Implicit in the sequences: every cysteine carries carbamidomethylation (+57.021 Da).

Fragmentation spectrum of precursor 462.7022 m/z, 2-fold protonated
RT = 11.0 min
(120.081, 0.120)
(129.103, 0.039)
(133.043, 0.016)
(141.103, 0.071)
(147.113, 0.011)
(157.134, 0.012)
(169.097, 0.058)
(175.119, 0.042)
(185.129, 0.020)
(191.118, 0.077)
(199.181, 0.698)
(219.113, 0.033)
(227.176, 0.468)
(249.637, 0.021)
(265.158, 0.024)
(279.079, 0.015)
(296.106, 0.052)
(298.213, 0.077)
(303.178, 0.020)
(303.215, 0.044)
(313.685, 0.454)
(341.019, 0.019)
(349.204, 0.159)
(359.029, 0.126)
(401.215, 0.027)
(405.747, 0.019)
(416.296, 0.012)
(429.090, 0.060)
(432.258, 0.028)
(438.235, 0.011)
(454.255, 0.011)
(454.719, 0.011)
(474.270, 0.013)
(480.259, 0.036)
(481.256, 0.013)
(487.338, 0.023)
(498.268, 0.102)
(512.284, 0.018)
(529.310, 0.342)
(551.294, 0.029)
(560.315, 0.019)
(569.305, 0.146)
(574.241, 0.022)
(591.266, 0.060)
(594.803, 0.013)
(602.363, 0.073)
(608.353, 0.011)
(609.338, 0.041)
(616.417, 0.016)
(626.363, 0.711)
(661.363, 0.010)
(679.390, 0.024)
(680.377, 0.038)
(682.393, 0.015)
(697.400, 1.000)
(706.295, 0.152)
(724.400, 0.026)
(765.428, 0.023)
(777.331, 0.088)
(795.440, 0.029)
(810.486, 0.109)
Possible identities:
1. FADQCGAR - strong
Modified residues: only the fixed ones; Molecular formula: C37H57N13O13S; Mass error: -2.3 ppm; Share of listed intensity explained: 10%; Bond coverage: 5 of 7; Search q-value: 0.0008; Order not shown by the fragments: Q4-C5, G6-A7
Fragment annotation:
| m/z | ion |
|---|---|
| 175.119 | y(1) |
| 303.178 | y(3) |
| 591.266 | y(5) |
| 706.295 | y(6) |
| 777.331 | y(7) |
| 219.113 | b(2) |
| 574.241 | y(5)-NH3 |
| 191.118 | a(2) |
| 120.081 | imm(F) |
| 133.043 | imm(C(cam)) |

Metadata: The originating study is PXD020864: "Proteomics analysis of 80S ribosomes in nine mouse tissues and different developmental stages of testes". Organism: Mus musculus. Experimental condition: material: kidney; time: adult; extract: 80S ribosome (monosome) proteins. Digest: trypsin. Spectra were recorded on Orbitrap Fusion Lumos using HCD fragmentation.